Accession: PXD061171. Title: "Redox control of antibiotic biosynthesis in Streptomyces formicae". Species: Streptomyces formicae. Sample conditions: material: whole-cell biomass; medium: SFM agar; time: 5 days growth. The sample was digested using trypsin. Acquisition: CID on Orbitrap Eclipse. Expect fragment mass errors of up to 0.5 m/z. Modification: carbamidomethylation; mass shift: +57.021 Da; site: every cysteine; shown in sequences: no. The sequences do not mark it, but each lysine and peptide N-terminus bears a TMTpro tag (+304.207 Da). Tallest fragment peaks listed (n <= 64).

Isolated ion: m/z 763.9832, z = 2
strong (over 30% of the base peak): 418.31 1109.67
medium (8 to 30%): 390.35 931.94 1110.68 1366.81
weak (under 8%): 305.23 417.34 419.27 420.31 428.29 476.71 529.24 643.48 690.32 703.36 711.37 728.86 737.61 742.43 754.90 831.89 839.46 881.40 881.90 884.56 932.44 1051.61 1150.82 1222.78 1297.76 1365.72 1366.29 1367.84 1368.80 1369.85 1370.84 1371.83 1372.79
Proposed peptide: LPGAPVLVVTTR, 90%
Modified residues: only the fixed ones
Cleavages seen: 2 of 11
Order not shown by the fragments: P2-A4, P5-R12
Peaks accounted for: 884.56 = y8+; 1109.67 = y11+; 418.31 = b1+; 643.48 = b4+; 390.35 = a1+; 419.27 = b1+ isotope; 1110.68 = y11+ isotope